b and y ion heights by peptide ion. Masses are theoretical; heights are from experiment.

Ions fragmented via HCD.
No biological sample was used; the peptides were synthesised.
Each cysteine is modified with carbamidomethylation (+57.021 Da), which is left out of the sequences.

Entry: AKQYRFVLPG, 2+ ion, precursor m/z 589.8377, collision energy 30
173.09, 100 y2 | 200.14, 5 b2 | 286.18, 10 y3 | 328.20, 2 b3
385.24, 1 y4 | 447.25, 7 b7^2+ | 503.80, 14 b8^2+ | 552.32, 4 b9^2+
554.32, 2 y9^2+ | 647.36, 2 b5 | 688.41, 1 y6 | 794.43, 2 b6
851.48, 6 y7 | 893.50, 14 b7 | 979.54, 17 y8 | 1006.58, 70 b8

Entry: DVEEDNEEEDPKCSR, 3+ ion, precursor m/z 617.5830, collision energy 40
175.12, 7 y1 | 215.10, 16 b2 | 262.15, 6 y2 | 324.17, 26 y5^2+
422.18, 19 y3 | 510.72, 1 y8^2+ | 550.28, 9 y4 | 575.25, 1 y9^2+
647.33, 100 y5 | 689.78, 2 y11^2+ | 762.36, 9 y6 | 891.40, 10 y7
1020.44, 10 y8 | 1149.48, 4 y9

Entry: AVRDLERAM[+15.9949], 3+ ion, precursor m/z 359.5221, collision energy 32
164.11, 6 b3^2+ | 166.05, 49 y1 | 171.11, 12 b2 | 221.62, 22 b4^2+
237.09, 14 y2 | 327.21, 18 b3 | 393.19, 43 y3 | 420.74, 41 b7^2+
442.24, 100 b4 | 453.73, 49 y7^2+ | 503.26, 65 y8^2+ | 522.23, 59 y4
555.32, 14 b5 | 635.32, 8 y5 | 684.37, 6 b6 | 750.35, 8 y6

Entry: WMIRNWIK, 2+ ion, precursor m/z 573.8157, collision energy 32
147.11, 71 y1 | 260.20, 18 y2 | 318.13, 13 b2 | 415.26, 5 y6^2+
444.22, 18 b6^2+ | 446.28, 4 y3 | 480.78, 11 y7^2+ | 500.76, 2 b7^2+
560.32, 4 y4 | 587.31, 13 b4 | 701.36, 29 b5 | 716.42, 13 y5
829.50, 49 y6 | 887.43, 100 b6 | 960.54, 36 y7 | 1000.52, 64 b7

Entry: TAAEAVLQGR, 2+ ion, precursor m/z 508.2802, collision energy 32
173.09, 72 b2 | 175.12, 9 y1 | 232.14, 11 y2 | 244.13, 22 b3
322.20, 1 y6^2+ | 360.20, 17 y3 | 373.17, 8 b4 | 444.21, 6 b5
473.28, 52 y4 | 572.35, 46 y5 | 643.39, 86 y6 | 772.43, 55 y7
843.47, 100 y8 | 914.51, 8 y9

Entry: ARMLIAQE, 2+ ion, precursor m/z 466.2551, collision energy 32
148.06, 40 y1 | 228.15, 7 b2 | 276.12, 7 y2 | 359.19, 13 b3
472.27, 57 b4 | 585.35, 100 b5 | 656.39, 83 b6 | 784.45, 32 b7